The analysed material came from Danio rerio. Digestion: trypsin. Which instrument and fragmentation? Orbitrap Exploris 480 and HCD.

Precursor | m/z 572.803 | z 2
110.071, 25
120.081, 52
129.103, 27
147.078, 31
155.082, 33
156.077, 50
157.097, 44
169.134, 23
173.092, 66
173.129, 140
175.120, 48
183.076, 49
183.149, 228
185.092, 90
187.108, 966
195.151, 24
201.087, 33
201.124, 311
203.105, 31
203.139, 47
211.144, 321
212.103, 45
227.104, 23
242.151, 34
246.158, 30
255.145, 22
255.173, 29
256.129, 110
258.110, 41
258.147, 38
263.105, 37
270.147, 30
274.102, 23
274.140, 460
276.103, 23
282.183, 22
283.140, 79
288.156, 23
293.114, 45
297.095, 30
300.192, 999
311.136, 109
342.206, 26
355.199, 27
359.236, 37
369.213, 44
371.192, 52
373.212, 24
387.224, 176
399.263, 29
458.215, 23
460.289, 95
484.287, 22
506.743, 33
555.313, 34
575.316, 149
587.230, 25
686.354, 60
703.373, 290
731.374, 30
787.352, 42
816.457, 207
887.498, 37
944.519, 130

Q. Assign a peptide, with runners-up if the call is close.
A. EAGALQDTIAR
P(correct): 99%

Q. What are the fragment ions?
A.
| m/z | ion |
|---|---|
| 175.12 | y1 |
| 246.16 | y2 |
| 359.24 | y3 |
| 460.29 | y4 |
| 575.32 | y5 |
| 703.37 | y6 |
| 816.46 | y7 |
| 887.50 | y8 |
| 944.52 | y9 |
| 201.09 | b2 |
| 258.11 | b3 |
| 686.35 | y6-NH3 |
| 183.08 | b2-H2O |
| 311.14 | b4-H2O |
| 173.09 | a2 |
| 242.15 | internal GAL |

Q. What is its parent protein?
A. Desmin b (desmb, Q05AI8), residues 361 to 371.